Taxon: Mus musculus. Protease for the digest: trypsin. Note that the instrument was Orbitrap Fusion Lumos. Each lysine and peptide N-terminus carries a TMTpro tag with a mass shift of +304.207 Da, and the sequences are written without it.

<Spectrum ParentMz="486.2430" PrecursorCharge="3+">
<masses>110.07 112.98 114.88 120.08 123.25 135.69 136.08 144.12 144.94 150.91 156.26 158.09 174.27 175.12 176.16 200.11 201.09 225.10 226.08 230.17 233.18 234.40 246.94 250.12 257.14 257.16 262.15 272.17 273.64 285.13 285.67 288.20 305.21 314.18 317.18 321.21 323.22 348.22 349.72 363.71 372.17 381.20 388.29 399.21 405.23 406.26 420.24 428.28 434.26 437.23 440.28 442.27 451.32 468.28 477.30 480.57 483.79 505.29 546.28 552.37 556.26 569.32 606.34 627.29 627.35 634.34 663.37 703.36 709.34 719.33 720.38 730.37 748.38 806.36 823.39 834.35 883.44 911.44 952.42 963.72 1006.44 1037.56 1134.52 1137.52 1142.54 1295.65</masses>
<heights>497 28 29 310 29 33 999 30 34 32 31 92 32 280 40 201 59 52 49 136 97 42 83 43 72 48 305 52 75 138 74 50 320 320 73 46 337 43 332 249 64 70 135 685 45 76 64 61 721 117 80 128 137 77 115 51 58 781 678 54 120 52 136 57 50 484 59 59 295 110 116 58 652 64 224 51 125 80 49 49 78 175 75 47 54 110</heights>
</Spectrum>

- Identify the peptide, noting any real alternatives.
  EAENYFHSR (0.99)

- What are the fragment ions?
  175.12 y1, 262.15 y2, 399.21 y3, 200.11 y3(2+), 546.28 y4, 273.64 y4(2+), 709.34 y5, 823.39 y6, 952.42 y7, 434.26 b1, 505.29 b2, 634.34 b3, 748.38 b4, 911.44 b5, 158.09 y1-NH3, 381.20 y3-H2O, 806.36 y6-NH3, 1006.44 y8-NH3, 730.37 b4-H2O, 406.26 a1, 477.30 a2, 606.34 a3, 720.38 a4, 480.57 parent-NH3(3+), 201.09 AE internal, 225.10 HS internal, 257.14 FH-CO internal, 285.13 FH internal, 372.17 FHS internal, 110.07 H immonium, 120.08 F immonium, 136.08 Y immonium, 305.21 intact tag